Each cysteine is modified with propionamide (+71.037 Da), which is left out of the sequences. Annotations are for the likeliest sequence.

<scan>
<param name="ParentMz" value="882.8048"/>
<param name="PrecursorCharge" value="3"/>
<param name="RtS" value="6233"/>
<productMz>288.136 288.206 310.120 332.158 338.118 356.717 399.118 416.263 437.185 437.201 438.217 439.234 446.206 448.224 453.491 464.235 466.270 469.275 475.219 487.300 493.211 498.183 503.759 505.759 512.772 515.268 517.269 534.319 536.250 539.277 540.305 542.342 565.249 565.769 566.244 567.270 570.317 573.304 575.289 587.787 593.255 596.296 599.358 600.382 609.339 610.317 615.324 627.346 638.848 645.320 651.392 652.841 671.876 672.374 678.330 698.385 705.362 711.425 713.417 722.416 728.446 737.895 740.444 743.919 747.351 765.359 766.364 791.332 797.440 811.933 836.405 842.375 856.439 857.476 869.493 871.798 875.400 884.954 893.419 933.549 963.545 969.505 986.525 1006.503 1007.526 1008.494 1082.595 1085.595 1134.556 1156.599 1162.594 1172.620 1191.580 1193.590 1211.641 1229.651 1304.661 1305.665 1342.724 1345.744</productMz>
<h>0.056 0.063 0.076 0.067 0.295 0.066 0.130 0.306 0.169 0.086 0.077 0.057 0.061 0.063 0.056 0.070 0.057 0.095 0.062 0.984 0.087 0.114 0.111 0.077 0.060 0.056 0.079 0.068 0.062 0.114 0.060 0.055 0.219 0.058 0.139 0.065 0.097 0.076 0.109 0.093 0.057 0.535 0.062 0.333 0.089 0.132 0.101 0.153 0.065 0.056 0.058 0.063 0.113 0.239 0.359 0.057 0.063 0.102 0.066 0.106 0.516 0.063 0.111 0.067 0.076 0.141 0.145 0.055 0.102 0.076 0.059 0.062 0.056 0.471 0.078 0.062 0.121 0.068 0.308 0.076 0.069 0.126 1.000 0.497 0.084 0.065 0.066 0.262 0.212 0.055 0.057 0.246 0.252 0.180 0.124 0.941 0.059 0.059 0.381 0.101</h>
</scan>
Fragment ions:
- y(2) +LR, 288.206
- y(3) +Q, 416.263
- y(4) +A, 487.300
- y(5) +L, 600.382
- y(6) +Q, 728.446
- y(7) +E, 857.476
- y(8) +E, 986.525
- y(9) +V, 1085.595
- y(10) +S, 1172.620
- y(11) +G, 1229.651
- y(11)²⁺, 615.324
- y(12) +I, 1342.724
- y(12)²⁺, 671.876
- b(2) +YC, 338.118
- b(3) +V, 437.185
- b(4) +Q, 565.249
- b(5) +L, 678.330
- b(6) +S, 765.359
- b(7) +Q, 893.419
- b(8) +I, 1006.503
- b(9) +Q, 1134.556
- b(10) +G, 1191.580
- b(11) +L, 1304.661
- y(6)-NH3, 711.425
- y(8)-NH3, 969.505
- y(11)-H2O, 1211.641
- y(15)-H2O²⁺, 811.933
- b(6)-H2O, 747.351
- b(7)-H2O, 875.400
- a(2), 310.120
- CVQL internal, 515.268
- b(11) 13C, 1305.665
Sequence: YCVQLSQIQGLIGSVEEQLAQLR
Posterior probability: 0.99
Molecular formula: C115H192N32O37S
Matched intensity: 60%
Backbone bonds with an ion: 20 of 22
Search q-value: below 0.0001
Organism: Homo sapiens
Measured neutral mass: 2645.393 Da

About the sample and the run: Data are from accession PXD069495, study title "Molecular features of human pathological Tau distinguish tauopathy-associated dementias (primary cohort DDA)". The sample analysed here came from Homo sapiens. Recorded for this sample: material: cerebral cortex; clinical group: Alzheimer disease; extract: sarkosyl-insoluble fraction. Proteins were digested with trypsin. For these measurements the instrument was timsTOF Pro.